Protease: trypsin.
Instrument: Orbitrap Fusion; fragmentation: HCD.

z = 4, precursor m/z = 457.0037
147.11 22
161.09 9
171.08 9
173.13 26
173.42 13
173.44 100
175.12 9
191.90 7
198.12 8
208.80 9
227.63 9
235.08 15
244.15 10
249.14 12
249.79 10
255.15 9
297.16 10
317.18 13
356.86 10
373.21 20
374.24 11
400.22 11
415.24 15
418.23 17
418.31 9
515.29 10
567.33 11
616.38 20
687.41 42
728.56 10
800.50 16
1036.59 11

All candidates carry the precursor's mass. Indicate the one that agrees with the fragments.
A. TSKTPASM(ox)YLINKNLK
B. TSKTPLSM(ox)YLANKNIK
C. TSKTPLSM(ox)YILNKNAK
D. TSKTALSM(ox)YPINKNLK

B, namely TSKTPLSM(ox)YLANKNIK. Count of matched b and y ions: 6 for A, 8 for B, 6 for C and 5 for D.

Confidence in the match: 0.99
Explained peaks: 147.11 [y1], 374.24 [y3], 616.38 [y5], 687.41 [y6], 800.50 [y7], 317.18 [b3], 418.23 [b4], 515.29 [b5], 171.08 [b2-H2O], 400.22 [b4-H2O], 249.14 [b5-H2O²⁺], 161.09 [a2]